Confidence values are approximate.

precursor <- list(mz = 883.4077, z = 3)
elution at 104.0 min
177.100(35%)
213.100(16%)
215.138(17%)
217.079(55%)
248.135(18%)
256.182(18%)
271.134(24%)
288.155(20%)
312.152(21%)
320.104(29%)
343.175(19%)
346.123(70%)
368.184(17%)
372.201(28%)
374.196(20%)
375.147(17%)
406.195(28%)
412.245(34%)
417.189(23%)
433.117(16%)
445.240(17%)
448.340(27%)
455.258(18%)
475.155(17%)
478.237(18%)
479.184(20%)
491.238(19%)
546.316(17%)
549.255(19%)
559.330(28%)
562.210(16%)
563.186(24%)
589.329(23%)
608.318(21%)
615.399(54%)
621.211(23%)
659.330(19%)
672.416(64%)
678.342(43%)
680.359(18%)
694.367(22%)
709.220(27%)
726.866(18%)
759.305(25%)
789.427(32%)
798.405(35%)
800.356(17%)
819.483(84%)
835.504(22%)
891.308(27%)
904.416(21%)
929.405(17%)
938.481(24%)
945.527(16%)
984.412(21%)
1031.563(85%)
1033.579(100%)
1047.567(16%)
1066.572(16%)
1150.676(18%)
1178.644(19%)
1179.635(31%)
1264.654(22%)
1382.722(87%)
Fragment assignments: 559.330 -> y4+, 672.416 -> y5+, 819.483 -> y6+, 1031.563 -> y8+, 1178.644 -> y9+, 1382.722 -> y11+, 217.079 -> b2+, 346.123 -> b3+, 891.308 -> b8+, 433.117 -> internal DDSD
Ranking:
#1 SEEIDDSDEFVGFFPDFIWVVR [very likely]
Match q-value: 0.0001 | Protein match: RCG28487 (Gbp7, A6HW64) | Location: 160-181 | Order taken from the database: S1-E2, I4-D8, E9-V11, G12-F13, P15-D16, W19-R22

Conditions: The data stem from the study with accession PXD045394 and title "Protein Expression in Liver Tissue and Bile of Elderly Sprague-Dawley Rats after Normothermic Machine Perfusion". Sample species: Rattus norvegicus. Liver tissue homogenized and lyophilized; bile after 6 h perfusion; FASP digestion and desalting; nanoHPLC (UltiMate 3000) coupled to ESI-QTOF Impact II; ProteinScape label-free quantification, emPAI for bile. Experimental condition: strain: Sprague-Dawley; material: liver tissue. The protein sample was treated with trypsin for digestion. Data were collected on impact II.